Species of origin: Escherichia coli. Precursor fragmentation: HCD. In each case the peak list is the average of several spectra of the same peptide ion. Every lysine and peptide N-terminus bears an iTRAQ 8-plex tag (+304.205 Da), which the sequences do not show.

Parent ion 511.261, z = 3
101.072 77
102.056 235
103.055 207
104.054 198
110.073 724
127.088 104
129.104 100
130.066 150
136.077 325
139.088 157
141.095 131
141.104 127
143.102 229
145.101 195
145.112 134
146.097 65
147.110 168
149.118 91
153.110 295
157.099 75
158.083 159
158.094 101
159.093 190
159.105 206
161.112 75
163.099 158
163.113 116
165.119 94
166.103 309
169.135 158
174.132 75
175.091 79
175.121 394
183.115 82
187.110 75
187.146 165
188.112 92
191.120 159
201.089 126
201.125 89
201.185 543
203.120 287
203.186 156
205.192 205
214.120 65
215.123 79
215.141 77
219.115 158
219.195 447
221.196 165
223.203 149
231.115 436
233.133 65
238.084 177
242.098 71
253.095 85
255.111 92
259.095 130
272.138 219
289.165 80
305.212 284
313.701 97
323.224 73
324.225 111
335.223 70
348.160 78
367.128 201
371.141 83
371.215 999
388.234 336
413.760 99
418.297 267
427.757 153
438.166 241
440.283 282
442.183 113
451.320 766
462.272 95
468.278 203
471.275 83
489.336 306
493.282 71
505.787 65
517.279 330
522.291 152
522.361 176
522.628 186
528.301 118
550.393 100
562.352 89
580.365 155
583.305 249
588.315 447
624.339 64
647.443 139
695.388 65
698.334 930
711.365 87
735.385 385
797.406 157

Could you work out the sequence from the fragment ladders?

The precursor's neutral mass is 1530.761 Da, given m/z 511.261 and charge 3+.

Take water plus a proton (19.018) as the start and read the y series from the C-terminus:
y1 175.121: +156.103 = R
y2 289.165: +114.044 = N
y3 388.234: +99.069 = V
y4 517.279: +129.045 = E
y5 588.315: +71.036 = A
y6 735.385: +147.070 = F
Subtract the last y ion from the whole peptide (MH+): 796.38 = an unassigned stretch

Start at 1.007 (a proton) and follow the b series from the N-terminus:
b1 468.278: +467.271 = Y with the terminal +304.21
b2 583.305: +115.027 = D
b3 698.334: +115.029 = D
b4 797.406: +99.072 = V

For the matched peptide, YDDVFAEVNR, the calculated mass is 1530.762 Da.

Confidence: 0.99
Peak identities: y1 at 175.12; y2 at 289.17; y3 at 388.23; y4 at 517.28; y5 at 588.32; y6 at 735.39; b1 at 468.28; b2 at 583.31; b3 at 698.33; b4 at 797.41; y1-NH3 at 158.09; y2-NH3 at 272.14; a1 at 440.28; internal-FAE at 348.16; imm E at 102.06; imm Y at 136.08; cleaved tag at 305.21